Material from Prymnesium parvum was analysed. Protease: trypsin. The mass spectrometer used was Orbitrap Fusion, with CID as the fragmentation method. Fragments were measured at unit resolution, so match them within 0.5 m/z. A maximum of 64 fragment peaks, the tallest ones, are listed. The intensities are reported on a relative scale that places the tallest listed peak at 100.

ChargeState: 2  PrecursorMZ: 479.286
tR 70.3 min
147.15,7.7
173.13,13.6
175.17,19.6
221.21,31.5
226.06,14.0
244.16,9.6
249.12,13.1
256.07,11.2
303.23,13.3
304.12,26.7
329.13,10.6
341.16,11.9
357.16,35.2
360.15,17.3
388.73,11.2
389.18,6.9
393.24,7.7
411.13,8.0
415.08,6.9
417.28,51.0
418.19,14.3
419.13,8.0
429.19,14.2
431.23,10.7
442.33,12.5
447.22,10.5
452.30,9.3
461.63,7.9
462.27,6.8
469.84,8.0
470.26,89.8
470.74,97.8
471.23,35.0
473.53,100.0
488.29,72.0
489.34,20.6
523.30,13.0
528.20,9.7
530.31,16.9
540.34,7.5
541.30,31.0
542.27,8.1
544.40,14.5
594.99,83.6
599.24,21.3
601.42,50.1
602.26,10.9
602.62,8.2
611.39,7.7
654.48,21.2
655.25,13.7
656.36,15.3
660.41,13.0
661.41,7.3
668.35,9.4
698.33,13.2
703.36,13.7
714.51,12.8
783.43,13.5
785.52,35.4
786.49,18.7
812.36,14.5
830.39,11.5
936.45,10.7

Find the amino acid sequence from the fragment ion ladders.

From precursor m/z 479.286 and charge 2+, the neutral mass comes to 956.557 Da.

y ladder, read from the C-terminal end, beginning with water plus a proton (19.018):
y1 175.17: +156.15 = R
y2 304.12: +128.95 = E
y3 417.28: +113.16 = L/I
y4 488.29: +71.01 = A
y5 601.42: +113.13 = L/I
y6 714.51: +113.09 = L/I
y7 785.52: +71.01 = A
MH+ - last y ion: 172.04 = a gap consistent with A + T, or D + G

Start at 1.007 (a proton) and follow the b series from the N-terminus:
b2 173.13: +172.12 = a gap consistent with A + T, or D + G
b3 244.16: +71.03 = A
b4 357.16: +113.00 = L/I
b6 541.30: +184.14 = a gap consistent with A + L/I, or P + S
b7 654.48: +113.18 = L/I
b8 783.43: +128.95 = E
What remains between the final b ion and the whole peptide (MH+, less water)? 156.12 = R

The steps fix [172.12 Da]ALLALER, where a mass stands for residues that they leave open. I and L are not distinguished.

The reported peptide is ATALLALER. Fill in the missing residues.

AT accounts for the 172.12 gap (calc. 172.085).
The whole peptide comes to 956.565 Da, against 956.557 measured.

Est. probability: 0.99
Fragment annotation: 175.17 (y1), 304.12 (y2), 417.28 (y3), 488.29 (y4), 601.42 (y5), 714.51 (y6), 785.52 (y7), 393.24 (y7++), 173.13 (b2), 244.16 (b3), 357.16 (b4), 541.30 (b6), 654.48 (b7), 783.43 (b8), 226.06 (b3-H2O), 452.30 (b5-H2O), 523.30 (b6-H2O), 442.33 (a5), 470.74 (precursor-H2O++), 418.19 (y3 iso1), 489.34 (y4 iso1), 542.27 (b6 iso1), 602.26 (y5 iso1), 786.49 (y7 iso1)